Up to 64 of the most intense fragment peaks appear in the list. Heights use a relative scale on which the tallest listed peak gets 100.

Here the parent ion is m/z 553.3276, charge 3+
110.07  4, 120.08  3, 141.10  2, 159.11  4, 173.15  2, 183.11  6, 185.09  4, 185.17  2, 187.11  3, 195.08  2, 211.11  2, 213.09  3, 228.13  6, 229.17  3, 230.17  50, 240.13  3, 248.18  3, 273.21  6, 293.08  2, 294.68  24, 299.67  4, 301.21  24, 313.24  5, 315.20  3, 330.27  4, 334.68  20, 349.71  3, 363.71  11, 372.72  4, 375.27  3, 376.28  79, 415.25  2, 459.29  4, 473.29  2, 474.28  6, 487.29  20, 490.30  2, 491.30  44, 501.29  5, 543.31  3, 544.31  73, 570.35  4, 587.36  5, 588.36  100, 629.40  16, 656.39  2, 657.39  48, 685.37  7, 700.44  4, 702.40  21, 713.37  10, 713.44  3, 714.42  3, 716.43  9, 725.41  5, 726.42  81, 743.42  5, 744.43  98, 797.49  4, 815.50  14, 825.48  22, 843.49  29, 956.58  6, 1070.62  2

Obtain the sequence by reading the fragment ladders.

Neutral precursor mass: 1656.961 Da, from m/z 553.3276 at charge 3+.

y series from the C-terminal end, starting value H2O + H+ (19.018):
y1 376.28: +357.26 = K(+229.16)
y2 491.30: +115.02 = a mass that would fit D
y3 588.36: +97.06 = P
y4 702.40: +114.04 = N
Delta (MH+ - last y): 955.57 = a gap (residues unknown)

b series, read from the N-terminus, starting from a proton (1.007):
b1 301.21: +300.20 = A with the terminal +229.16
b2 487.29: +186.08 = W
b3 544.31: +57.02 = G
b4 657.39: +113.08 = L/I
b5 744.43: +87.04 = S
b6 843.49: +99.06 = V
b7 956.58: +113.09 = L/I
b8 1070.62: +114.04 = N
Last b -> MH+ - H2O (whole peptide): 569.34 = a gap (residues unknown)

Result: (tmt)-AWGLSVLNP<115.02>K(tmt), incomplete where a mass is shown. Mass does not tell L from I, so L stands for either.

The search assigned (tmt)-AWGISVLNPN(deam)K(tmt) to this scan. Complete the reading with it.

N(deam) accounts for the 115.02 gap (calc. 115.027).
Peptide mass: 1656.960 Da (calculated).

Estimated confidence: 99%
Peak assignments: 376.28 y1, 491.30 y2, 588.36 y3, 294.68 y3²⁺, 702.40 y4, 301.21 b1, 487.29 b2, 544.31 b3, 657.39 b4, 744.43 b5, 843.49 b6, 956.58 b7, 1070.62 b8, 473.29 y2-H2O, 474.28 y2-NH3, 570.35 y3-H2O, 685.37 y4-NH3, 726.42 b5-H2O, 825.48 b6-H2O, 273.21 a1, 459.29 a2, 629.40 a4, 716.43 a5, 815.50 a6, 159.11 int(SV-CO), 185.09 int(PN(deam)-CO), 187.11 int(SV), 213.09 int(PN(deam)), 228.13 int(LN), 230.17 tag ion